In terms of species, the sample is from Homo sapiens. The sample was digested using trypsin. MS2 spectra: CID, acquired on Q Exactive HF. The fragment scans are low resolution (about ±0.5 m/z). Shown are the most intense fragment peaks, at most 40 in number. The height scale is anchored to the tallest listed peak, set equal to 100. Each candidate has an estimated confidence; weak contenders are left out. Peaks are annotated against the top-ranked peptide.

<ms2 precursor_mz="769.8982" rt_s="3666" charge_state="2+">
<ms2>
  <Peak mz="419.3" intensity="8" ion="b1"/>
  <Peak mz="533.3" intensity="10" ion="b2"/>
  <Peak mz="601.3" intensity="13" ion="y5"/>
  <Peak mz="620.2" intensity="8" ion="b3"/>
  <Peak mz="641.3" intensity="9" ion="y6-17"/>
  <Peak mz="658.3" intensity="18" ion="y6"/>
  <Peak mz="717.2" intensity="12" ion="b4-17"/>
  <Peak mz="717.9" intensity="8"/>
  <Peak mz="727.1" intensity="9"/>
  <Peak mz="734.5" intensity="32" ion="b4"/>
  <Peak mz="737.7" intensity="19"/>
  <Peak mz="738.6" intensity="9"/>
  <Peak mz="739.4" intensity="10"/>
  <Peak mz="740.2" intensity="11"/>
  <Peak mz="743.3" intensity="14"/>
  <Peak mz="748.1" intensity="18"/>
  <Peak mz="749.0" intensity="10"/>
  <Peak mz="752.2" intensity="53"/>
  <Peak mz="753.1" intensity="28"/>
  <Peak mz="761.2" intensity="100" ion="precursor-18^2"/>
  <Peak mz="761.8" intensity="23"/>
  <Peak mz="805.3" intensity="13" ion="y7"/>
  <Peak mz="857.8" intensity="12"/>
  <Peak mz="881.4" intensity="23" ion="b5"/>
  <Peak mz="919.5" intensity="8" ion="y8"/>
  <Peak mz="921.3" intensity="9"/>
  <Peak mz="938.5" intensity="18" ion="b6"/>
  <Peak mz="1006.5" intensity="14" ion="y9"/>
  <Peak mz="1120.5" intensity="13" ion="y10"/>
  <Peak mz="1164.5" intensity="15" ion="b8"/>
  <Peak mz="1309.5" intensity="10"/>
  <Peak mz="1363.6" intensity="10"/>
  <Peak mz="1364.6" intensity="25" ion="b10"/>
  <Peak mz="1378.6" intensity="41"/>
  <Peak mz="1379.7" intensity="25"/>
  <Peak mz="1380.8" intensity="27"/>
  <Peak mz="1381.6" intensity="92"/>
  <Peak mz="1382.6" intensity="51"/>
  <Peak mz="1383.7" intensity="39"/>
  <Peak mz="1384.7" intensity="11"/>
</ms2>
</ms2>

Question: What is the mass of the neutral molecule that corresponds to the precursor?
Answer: Subtract 1.00728 from the m/z and multiply the result by 2: 1537.782 Da.

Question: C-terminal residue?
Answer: R = arginine.

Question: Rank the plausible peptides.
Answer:
#1 [TMTpro]-NNSNFGPEVTR	very high, 99%